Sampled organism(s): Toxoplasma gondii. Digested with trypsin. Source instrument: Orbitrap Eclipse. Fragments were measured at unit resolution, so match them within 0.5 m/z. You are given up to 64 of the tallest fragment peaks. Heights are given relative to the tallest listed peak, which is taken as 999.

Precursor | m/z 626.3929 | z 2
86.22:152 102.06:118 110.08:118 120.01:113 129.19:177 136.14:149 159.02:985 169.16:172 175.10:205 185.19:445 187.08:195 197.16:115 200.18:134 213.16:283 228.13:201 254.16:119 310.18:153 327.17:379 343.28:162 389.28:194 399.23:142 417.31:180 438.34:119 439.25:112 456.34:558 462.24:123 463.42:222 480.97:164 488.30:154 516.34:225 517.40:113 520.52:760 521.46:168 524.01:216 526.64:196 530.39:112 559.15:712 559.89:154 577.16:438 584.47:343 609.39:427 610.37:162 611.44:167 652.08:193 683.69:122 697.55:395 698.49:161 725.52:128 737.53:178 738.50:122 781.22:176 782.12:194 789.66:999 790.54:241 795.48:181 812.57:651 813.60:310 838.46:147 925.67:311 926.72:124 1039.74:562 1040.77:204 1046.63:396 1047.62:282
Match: VLNLDIKPLAR (confident, 99%)
Mods: none; Chemical formula: C57H102N16O15; Calculated mass: 1250.7711 Da; Share of listed intensity explained: 42%; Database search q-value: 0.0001; From protein: Acetyl-CoA acetyltransferase (TGME49_301120, A0A125YTZ3); Measured neutral mass: 1250.771 Da; Residues the ladder does not order: P8-A10
Assigned peaks:
immonium L/I 86.22
y1+ 175.10
a2+ 185.19
b2+ 213.16
y2-H2O+ 228.13
b3-NH3+ 310.18
b3+ 327.17
y4-H2O+ 438.34
y4+ 456.34
y8++ 463.42
y9++ 520.52
y10++ 577.16
y5+ 584.47
y6+ 697.55
y6+ M+1 698.49
y7+ 812.57
y7+ M+1 813.60
y8+ 925.67
y8+ M+1 926.72
y9+ 1039.74
y9+ M+1 1040.77